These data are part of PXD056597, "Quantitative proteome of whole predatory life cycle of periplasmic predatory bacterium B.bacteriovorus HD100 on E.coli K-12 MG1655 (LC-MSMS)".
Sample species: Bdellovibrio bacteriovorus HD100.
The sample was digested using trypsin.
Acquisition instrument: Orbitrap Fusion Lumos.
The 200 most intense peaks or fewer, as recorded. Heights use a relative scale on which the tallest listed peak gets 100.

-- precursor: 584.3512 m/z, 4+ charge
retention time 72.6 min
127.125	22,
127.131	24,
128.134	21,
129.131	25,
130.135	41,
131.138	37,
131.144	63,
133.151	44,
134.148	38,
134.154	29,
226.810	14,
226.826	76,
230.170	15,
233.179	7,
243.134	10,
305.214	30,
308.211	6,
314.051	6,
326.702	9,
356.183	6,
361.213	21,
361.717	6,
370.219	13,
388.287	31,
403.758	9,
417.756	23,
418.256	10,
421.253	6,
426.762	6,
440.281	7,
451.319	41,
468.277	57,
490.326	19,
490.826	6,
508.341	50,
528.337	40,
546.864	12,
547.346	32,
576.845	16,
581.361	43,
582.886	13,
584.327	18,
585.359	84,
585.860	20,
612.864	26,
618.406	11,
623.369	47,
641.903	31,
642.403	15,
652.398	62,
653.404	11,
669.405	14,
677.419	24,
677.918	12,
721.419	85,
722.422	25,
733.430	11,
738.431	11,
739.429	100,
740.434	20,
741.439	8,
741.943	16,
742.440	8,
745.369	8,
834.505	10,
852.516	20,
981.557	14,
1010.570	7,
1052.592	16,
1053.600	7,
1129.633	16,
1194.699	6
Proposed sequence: [TMTpro]-YIASIEALNK[TMTpro]DGK[TMTpro] 99%
Mods: a TMTpro tag on the N-terminus, a TMTpro tag on K10 and a TMTpro tag on K13
Monoisotopic mass: 2333.3776 Da
Precursor mass error: -0.8 ppm
Matched intensity: 67%
Bonds covered: 11 of 12
Neutral mass: 2333.376 Da
Order not shown by the fragments: L8-N9
Identified fragments:
  739.429 b4
  721.419 b4-H2O
  131.144 tag reporter
  652.398 b3
  468.277 b1
  508.341 y2
  623.369 y3
  133.151 tag reporter
  581.361 b2
  451.319 y1
  130.135 tag reporter
  528.337 y4²⁺
  134.148 tag reporter
  131.138 tag reporter
  641.903 y6²⁺
  305.214 whole tag
  134.154 tag reporter
  129.131 tag reporter
  722.422 b4-H2O iso1
  127.131 tag reporter
  677.419 y7²⁺
  127.125 tag reporter
  128.134 tag reporter
  740.434 b4 iso1
  852.516 b5
  1052.592 b7
  576.845 y5-NH3²⁺
  741.943 y8²⁺
  642.403 y6²⁺ iso1
  981.557 b6
  677.918 y7²⁺ iso1
  733.430 y8-NH3²⁺
  653.404 b3 iso1
  834.505 b5-H2O
  243.134 int. IE
  742.440 y8²⁺ iso1
  741.439 b4 iso2
  440.281 a1
  1053.600 b7 iso1